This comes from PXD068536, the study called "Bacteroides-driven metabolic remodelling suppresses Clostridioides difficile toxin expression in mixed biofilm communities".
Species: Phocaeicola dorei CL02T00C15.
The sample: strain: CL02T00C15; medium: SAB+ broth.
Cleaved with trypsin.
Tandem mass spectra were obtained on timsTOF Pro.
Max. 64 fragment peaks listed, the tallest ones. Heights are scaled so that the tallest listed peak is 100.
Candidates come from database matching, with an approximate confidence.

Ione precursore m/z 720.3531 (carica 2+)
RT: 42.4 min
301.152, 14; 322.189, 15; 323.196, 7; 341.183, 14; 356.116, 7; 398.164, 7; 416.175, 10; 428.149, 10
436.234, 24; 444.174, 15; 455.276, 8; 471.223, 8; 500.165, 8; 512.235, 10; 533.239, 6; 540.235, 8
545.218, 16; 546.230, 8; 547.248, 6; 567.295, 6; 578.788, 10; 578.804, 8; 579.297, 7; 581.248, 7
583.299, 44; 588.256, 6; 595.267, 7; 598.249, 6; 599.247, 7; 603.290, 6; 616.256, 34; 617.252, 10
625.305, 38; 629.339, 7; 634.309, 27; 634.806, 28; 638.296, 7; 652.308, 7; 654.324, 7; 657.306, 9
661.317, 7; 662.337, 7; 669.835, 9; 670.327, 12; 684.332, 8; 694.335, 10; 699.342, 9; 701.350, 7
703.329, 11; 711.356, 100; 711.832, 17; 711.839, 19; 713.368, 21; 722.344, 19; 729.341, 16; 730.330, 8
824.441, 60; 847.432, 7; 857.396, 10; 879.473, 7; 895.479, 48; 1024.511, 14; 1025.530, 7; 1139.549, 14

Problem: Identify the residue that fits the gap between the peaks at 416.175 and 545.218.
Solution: The step is 129.043; glutamate (E) has residue mass 129.043 and matches it.

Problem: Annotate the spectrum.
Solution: 711.356: y5 | 824.441: y6 | 895.479: y7 | 583.299: y4 | 625.305: y10-H2O(2+) | 616.256: b6 | 634.806: y10(2+)+i | 634.309: y10(2+) | 436.234: y3 | 711.839: precursor-NH3(2+) | 729.341: b7 | 545.218: b5 | 322.189: y2 | 444.174: internal AQDE | 301.152: b3 | 1024.511: y8 | 1139.549: y9 | 416.175: b4 | 857.396: b8 | 694.335: y5-NH3 | 669.835: y11(2+) | 398.164: b4-H2O | 661.317: y11-NH3(2+) | 701.350: a7 | 598.249: b6-H2O

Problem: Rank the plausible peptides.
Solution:
1) TAQDEAIQFNFR (prob. 0.99)